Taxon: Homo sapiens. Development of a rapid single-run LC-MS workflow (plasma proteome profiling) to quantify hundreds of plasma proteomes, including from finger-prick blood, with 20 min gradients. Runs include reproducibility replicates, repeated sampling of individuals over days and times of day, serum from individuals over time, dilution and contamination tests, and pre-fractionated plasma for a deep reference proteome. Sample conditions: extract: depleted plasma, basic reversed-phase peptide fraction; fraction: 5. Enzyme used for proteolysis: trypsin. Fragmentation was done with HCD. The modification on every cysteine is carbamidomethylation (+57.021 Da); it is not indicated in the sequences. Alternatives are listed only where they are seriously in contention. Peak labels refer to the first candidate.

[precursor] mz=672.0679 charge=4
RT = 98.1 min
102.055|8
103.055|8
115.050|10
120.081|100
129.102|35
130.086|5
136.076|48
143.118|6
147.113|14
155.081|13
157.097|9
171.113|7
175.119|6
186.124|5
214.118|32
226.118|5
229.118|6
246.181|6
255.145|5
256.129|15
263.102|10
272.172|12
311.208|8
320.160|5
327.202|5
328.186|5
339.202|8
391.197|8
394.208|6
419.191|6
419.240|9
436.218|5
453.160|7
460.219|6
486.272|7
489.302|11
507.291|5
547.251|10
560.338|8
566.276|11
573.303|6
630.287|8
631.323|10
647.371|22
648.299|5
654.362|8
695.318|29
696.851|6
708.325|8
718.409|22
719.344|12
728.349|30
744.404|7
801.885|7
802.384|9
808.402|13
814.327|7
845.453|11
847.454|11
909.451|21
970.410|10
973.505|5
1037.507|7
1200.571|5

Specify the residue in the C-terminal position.
That is arginine (R).

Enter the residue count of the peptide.
It contains 23 residues.

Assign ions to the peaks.
175.119 is y1; 272.172 is y2; 419.240 is y3; 566.276 is y4; 695.318 is y5; 808.402 is y6; 909.451 is y7; 1037.507 is y8; 1200.571 is y9; 728.349 is y12²⁺; 801.885 is y13²⁺; 157.097 is b2; 320.160 is b3; 708.325 is b7; 970.410 is b9; 255.145 is y2-NH3; 631.323 is y5-CH4SO; 744.404 is y6-CH4SO; 845.453 is y7-CH4SO; 973.505 is y8-CH4SO; 719.344 is y12-H2O²⁺; 129.102 is a2; 155.081 is int PG; 229.118 is int DI; 256.129 is int PGT; 263.102 is int FD; 419.191 is int PGTY; 453.160 is int YSSD; 547.251 is int PGTYQ; 648.299 is int PGTYQT; 102.055 is imm. E; 120.081 is imm. F; 136.076 is imm. Y; 802.384 is y13²⁺ iso1

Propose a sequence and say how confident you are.
GVYSSDVFDIFPGTYQTLEM(+15.99)FPR (secure)

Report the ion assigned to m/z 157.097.
m/z 157.097 is assigned as b2, that is, the first 2 residues (GV), charge 1+.

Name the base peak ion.
That's imm. F at m/z 120.081, in other words the immonium ion of phenylalanine.